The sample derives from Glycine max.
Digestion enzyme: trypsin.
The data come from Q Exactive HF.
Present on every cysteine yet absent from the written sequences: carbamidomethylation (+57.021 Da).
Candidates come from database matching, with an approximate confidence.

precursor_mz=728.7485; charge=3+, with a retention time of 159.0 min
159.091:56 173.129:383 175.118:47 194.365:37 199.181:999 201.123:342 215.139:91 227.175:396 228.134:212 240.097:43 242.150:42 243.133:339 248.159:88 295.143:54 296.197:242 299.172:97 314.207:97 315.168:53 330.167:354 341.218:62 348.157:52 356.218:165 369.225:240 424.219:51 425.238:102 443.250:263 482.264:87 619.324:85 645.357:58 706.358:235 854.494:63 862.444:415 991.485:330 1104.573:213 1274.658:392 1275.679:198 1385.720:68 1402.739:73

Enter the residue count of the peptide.
Residues: 20.

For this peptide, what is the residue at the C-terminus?
Lysine, K.

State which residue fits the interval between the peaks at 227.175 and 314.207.
The distance between the peaks is 87.032, which fits the residue mass of serine (S), 87.032.

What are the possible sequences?
ILSLELLQGLLEGVSHSFTK
How sure: confident

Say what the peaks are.
m/z 173.129: internal LS-CO
m/z 199.181: a2+
m/z 201.123: internal LS
m/z 215.139: internal LE-CO
m/z 227.175: b2+
m/z 242.150: internal LQ
m/z 243.133: internal LE
m/z 248.159: y2+
m/z 296.197: b3-H2O+
m/z 299.172: internal LQG
m/z 314.207: b3+
m/z 330.167: internal SLE
m/z 356.218: internal LEL
m/z 443.250: internal LSLE
m/z 482.264: y4+
m/z 619.324: y5+
m/z 706.358: y6+
m/z 862.444: y8+
m/z 991.485: y9+
m/z 1104.573: y10+
m/z 1274.658: y12+
m/z 1385.720: y13-NH3+
m/z 1402.739: y13+

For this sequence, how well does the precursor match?
By calculation the m/z is 728.7473, which means an error of +1.6 ppm.

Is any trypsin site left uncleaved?
None were missed.